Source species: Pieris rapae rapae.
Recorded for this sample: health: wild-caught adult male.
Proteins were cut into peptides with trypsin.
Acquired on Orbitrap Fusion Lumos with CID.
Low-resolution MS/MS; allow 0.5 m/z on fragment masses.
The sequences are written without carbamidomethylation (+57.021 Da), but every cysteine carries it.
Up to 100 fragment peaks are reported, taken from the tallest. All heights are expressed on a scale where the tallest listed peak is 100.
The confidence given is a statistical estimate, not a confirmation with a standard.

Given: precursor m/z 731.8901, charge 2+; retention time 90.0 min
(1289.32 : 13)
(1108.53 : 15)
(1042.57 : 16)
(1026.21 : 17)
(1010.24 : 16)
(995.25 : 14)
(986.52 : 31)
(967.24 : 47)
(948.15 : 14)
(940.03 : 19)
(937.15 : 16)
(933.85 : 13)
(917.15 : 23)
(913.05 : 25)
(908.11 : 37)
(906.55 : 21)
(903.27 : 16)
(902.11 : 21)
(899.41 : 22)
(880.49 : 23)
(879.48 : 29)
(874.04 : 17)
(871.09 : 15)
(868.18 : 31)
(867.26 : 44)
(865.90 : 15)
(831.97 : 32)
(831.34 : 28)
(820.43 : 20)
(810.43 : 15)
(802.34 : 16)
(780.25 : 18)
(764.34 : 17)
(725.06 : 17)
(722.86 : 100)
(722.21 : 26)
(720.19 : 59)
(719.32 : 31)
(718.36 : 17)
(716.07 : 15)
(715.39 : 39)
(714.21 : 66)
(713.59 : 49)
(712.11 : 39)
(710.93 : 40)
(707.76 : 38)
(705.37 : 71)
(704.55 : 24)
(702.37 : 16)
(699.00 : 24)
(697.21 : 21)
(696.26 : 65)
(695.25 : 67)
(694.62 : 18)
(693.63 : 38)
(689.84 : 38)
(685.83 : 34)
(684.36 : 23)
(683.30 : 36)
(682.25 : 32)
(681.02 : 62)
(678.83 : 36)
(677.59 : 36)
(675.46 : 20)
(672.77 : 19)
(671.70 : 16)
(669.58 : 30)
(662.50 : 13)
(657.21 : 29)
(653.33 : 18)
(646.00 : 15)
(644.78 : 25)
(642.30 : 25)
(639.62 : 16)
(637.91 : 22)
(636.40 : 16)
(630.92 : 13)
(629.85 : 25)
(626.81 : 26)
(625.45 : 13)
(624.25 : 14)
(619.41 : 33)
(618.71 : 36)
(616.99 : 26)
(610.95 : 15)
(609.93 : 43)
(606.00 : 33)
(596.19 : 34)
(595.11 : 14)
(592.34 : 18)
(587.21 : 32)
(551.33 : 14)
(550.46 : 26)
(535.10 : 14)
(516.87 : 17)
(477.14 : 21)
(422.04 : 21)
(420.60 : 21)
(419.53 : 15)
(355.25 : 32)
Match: LLQLQSVMDM(+15.99)IR (confidence 0.70); or LLQLQSVM(+15.99)DMIR (confidence 0.20)
Fragment assignments (best match): 355.25 [b3]; 596.19 [b5]; 618.71 [y10++]; 675.46 [y11++]; 681.02 [y5]; 683.30 [b6]; 722.86 [precursor-H2O++]; 764.34 [b7-H2O]; 780.25 [y6]; 867.26 [y7]; 868.18 [y7 isotope]; 995.25 [y8]; 1108.53 [y9]